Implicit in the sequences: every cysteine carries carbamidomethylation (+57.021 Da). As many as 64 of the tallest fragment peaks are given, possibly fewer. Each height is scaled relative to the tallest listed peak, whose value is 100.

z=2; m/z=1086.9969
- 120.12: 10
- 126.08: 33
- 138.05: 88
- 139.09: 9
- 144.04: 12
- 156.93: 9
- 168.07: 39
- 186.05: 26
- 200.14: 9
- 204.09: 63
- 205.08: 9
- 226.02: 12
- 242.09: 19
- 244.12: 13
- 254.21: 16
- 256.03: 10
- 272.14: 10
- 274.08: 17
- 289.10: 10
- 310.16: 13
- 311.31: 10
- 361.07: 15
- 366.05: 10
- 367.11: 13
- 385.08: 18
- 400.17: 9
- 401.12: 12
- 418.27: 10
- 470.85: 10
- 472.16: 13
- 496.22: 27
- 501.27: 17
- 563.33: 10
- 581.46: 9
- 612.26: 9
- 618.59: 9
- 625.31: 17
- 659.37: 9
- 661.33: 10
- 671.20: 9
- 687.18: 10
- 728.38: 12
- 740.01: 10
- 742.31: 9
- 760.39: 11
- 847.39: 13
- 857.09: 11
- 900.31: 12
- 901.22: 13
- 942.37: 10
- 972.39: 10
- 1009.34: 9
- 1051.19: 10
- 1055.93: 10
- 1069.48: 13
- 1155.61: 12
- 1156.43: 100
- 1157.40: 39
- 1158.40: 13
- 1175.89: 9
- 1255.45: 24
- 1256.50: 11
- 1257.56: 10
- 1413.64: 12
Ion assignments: 120.12 Imm-F, 244.12 a3, 254.21 b3-H2O, 272.14 b3, 310.16 y2, 400.17 b4, 496.22 y3, 625.31 y4, 661.33 a6, 671.20 b6-H2O, 742.31 b7-H2O, 760.39 b7, 847.39 b8, 900.31 b9-H2O, 901.22 y6 or b9-NH3, 972.39 y7, 1156.43 y9, 1157.40 y9 iso1, 1255.45 y10 or b13-NH3, 1413.64 y12
Match: GTLQCEASAVPSAEFQ[+0.9840]WYK (98%)
Monoisotopic mass: 2171.9834 Da
Error: -1.9 ppm
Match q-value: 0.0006
Source protein: Neurotrimin (NTM, Q9P121)
Stretches of unproven order: G1-L3, C5-A7, A9-V10, P11-S12, A13-F15, Y18-K19

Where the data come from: The sample originates from Homo sapiens. Proteolysis was carried out with trypsin. Spectra were acquired by HCD fragmentation; the instrument was Orbitrap Fusion Lumos. Fragments were measured at unit resolution, so match them within 0.5 m/z.